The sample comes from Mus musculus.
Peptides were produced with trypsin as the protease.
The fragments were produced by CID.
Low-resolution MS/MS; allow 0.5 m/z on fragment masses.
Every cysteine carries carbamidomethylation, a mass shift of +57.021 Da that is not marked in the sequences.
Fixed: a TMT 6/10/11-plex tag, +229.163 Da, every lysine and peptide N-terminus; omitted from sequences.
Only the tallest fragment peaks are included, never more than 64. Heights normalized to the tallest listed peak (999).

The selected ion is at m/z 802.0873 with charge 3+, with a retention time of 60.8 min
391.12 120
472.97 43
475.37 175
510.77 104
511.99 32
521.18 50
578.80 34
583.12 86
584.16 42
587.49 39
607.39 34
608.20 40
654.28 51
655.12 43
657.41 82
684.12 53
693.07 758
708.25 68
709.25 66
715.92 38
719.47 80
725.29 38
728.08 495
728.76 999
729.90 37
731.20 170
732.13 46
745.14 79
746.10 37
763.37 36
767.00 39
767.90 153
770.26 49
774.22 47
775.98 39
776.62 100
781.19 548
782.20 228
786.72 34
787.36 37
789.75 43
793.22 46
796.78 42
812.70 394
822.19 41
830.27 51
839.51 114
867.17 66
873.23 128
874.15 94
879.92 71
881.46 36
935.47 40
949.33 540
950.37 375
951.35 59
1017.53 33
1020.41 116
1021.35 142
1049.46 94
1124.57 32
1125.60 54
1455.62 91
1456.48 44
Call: GSFPLAASGPAQAAPAPPPEDAR - 0.90
Modifications: only the fixed ones
Theoretical neutral mass: 2403.2386 Da
Error: +0.6 ppm
Explained intensity: 67%
Bonds covered: 10 of 22
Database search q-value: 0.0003
Organism: Mus musculus
Measured neutral mass: 2403.240 Da
Order not fixed by the main ion series: G1-F3, P4-L5, S8-G9, P10-Q12, P18-R23
Fragment annotation:
391.12 120 y(7)(2+)
472.97 43 ?
475.37 175 y(9)(2+)
510.77 104 y(10)(2+)
511.99 32 ?
521.18 50 b(3)
578.80 34 ?
583.12 86 ?
584.16 42 ?
587.49 39 ?
607.39 34 ?
608.20 40 ?
654.28 51 ?
655.12 43 ?
657.41 82 b(12)(2+)
684.12 53 y(6)
693.07 758 b(13)(2+)
708.25 68 ?
709.25 66 ?
715.92 38 ?
719.47 80 b(14)-H2O(2+)
725.29 38 ?
728.08 495 ?
728.76 999 b(14)(2+)
729.90 37 ?
731.20 170 b(5)
732.13 46 b(5) 13C
745.14 79 ?
746.10 37 ?
763.37 36 ?
767.00 39 ?
767.90 153 b(15)-H2O(2+)
770.26 49 ?
774.22 47 ?
775.98 39 ?
776.62 100 b(15)(2+)
781.19 548 y(7)
782.20 228 y(7) 13C
786.72 34 ?
787.36 37 ?
789.75 43 ?
793.22 46 ?
796.78 42 ?
812.70 394 b(16)(2+)
822.19 41 ?
830.27 51 ?
839.51 114 ?
867.17 66 ?
873.23 128 b(7)
874.15 94 ?
879.92 71 ?
881.46 36 ?
935.47 40 ?
949.33 540 y(9)
950.37 375 y(9) 13C
951.35 59 ?
1017.53 33 b(9)
1020.41 116 y(10)
1021.35 142 ?
1049.46 94 ?
1124.57 32 ?
1125.60 54 ?
1455.62 91 b(14)
1456.48 44 b(14) 13C